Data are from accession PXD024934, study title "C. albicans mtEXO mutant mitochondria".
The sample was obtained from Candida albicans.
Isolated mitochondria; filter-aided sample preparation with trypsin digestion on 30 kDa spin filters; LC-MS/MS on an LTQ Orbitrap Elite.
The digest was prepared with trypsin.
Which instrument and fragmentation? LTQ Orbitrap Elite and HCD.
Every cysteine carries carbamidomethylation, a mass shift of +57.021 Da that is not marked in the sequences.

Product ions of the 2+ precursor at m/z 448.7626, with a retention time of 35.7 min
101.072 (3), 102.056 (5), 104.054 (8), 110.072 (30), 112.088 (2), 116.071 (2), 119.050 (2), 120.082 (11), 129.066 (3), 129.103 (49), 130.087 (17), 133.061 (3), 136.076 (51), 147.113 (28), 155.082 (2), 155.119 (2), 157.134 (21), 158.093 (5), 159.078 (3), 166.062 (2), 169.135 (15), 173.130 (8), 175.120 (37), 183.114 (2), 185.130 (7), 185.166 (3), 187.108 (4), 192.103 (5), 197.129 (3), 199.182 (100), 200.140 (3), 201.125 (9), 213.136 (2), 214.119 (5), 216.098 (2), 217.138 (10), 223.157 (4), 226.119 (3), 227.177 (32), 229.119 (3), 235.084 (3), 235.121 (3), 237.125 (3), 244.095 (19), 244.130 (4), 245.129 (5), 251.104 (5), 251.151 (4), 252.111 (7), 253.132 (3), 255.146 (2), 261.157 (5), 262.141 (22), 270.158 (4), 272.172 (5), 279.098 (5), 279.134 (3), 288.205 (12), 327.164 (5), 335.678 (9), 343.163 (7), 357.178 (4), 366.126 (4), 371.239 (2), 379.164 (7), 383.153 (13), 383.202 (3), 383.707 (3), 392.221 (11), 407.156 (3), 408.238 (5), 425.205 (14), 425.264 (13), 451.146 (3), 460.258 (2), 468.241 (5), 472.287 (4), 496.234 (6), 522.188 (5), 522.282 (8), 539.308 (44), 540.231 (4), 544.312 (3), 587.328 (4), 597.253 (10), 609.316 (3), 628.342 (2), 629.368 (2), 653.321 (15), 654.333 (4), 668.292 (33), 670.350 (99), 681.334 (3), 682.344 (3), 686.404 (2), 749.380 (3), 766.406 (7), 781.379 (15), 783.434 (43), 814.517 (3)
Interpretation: ILMNHIR
Probability: 0.99
Could also be: none close
Mods: none; Molecular formula: C39H69N13O9S; Calculated mass: 895.5062 Da; Share of listed intensity explained: 50%; Bonds covered: 6 of 6; Protein: dynamin GTPase (DNM1, A0A1D8PKC9); Observed mass: 895.511 Da
Marked peaks: 104.054 is immonium M, 110.072 is immonium H, 112.088 is immonium R-NH3, 158.093 is y1-NH3, 175.120 is y1, 199.182 is a2, 223.157 is HI-CO internal, 227.177 is b2, 251.151 is HI internal, 252.111 is NH internal, 270.158 is y4^2, 288.205 is y2, 327.164 is y5-NH3^2, 335.678 is y5^2, 383.153 is MNH internal, 383.707 is y6-NH3^2, 392.221 is y6^2, 408.238 is y3-NH3, 425.264 is y3, 496.234 is LMNH internal, 522.282 is y4-NH3, 539.308 is y4, 609.316 is b5, 653.321 is y5-NH3, 670.350 is y5, 766.406 is y6-NH3, 783.434 is y6